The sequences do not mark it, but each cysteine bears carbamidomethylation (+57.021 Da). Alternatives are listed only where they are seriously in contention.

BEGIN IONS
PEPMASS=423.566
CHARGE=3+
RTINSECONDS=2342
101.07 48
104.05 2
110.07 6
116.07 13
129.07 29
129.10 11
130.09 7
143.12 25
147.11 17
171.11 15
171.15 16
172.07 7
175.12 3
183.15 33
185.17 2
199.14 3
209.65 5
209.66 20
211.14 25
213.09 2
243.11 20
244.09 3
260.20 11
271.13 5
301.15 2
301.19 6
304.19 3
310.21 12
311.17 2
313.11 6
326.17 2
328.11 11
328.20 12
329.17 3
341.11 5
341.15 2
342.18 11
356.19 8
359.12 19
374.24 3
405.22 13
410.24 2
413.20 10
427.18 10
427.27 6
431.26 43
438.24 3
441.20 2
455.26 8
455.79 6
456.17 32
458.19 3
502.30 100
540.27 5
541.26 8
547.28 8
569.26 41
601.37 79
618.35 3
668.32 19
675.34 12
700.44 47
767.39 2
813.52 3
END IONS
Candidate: GADDPIVVAGNIK
ID confidence: near certain
PTMs: none
Elemental formula: C55H93N15O19
Intensity explained: 81%
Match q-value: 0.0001
Residues whose order the peaks leave open: G1-A2
Peak assignments: a2 = 101.07; b2 = 129.07; y1-H2O = 129.10; y1-NH3 = 130.09; internal VA-CO = 143.12; y1 = 147.11; internal VA = 171.11; internal VV-CO = 171.15; internal GN = 172.07; internal PI-CO = 183.15; internal VV = 199.14; internal PI = 211.14; internal DP = 213.09; internal AGN = 243.11; b3 = 244.09; y2 = 260.20; y6++ = 301.19; internal PIV = 310.21; internal DPI = 326.17; internal DDP = 328.11; b4-H2O = 341.11; internal VAGN = 342.18; internal AGNI = 356.19; b4 = 359.12; y3 = 374.24; y4 = 431.26; internal DDPI = 441.20; y9++ = 455.79; b5 = 456.17; y5 = 502.30; a6 = 541.26; b6 = 569.26; y6 = 601.37; b7 = 668.32; y7 = 700.44; b8 = 767.39; y8 = 813.52

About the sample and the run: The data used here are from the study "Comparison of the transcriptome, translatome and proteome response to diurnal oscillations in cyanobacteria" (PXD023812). The origin of the sample is Synechocystis sp. PCC 6803 substr. GT-I. Recorded for this sample: strain: PCC 6803 substrain GT-I; material: cells; medium: BG-11; setting: turbidostat photobioreactor, artificial day-night light regime, 7% CO2. Proteins were cut into peptides with trypsin. Instrument: Q Exactive HF, HCD.